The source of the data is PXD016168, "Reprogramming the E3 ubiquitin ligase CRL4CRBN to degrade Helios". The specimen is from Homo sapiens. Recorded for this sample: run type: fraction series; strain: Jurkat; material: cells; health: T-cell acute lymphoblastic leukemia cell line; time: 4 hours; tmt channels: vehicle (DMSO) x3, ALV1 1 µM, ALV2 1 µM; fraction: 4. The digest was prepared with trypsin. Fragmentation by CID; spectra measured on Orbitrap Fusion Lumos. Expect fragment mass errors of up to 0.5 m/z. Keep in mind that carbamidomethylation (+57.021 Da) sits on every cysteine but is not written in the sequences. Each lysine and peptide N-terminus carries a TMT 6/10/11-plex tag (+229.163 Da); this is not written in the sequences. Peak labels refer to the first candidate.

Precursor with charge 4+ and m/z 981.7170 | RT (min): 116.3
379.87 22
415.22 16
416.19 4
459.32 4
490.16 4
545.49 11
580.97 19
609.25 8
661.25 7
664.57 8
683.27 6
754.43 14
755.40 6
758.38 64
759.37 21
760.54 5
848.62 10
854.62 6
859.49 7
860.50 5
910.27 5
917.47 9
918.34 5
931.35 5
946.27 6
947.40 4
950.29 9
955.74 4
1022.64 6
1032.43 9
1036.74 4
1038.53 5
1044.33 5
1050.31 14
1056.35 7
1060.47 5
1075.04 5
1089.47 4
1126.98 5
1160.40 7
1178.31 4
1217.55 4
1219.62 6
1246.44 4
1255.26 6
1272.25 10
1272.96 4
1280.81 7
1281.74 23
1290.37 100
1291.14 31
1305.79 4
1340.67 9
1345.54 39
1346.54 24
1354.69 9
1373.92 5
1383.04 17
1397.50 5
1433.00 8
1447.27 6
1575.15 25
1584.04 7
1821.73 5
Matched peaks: 1290.37 [y25 2+], 758.38 [y6], 1345.54 [b12], 1575.15 [b31-H2O 2+ or b31-NH3 2+], 1346.54 [b12 isotope], 379.87 [y6 2+], 759.37 [y6 isotope], 580.97 [b10 2+], 1383.04 [y27 2+], 415.22 [b2], 754.43 [b6], 545.49 [b9 2+], 917.47 [b7], 1032.43 [b8], 1433.00 [b28 2+], 661.25 [y5], 1160.40 [b10], 859.49 [y7], 755.40 [b6 isotope], 1255.26 [b24 2+], 1219.62 [b23 2+], 683.27 [b5], 918.34 [b7 isotope], 1060.47 [y9], 1217.55 [b11], 1089.47 [b9], 416.19 [b2 isotope]
Plausible peptides:
#1 GQPGNAYDGAGQPSAAYLSMSQGAVANANSTPPPYER: 0.90
Modified residues: only the fixed ones
Theoretical neutral mass: 3922.8383 Da
Precursor error: +0.1 ppm
Matched intensity: 63%
Bonds covered: 15 of 36
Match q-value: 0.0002
Species: Homo sapiens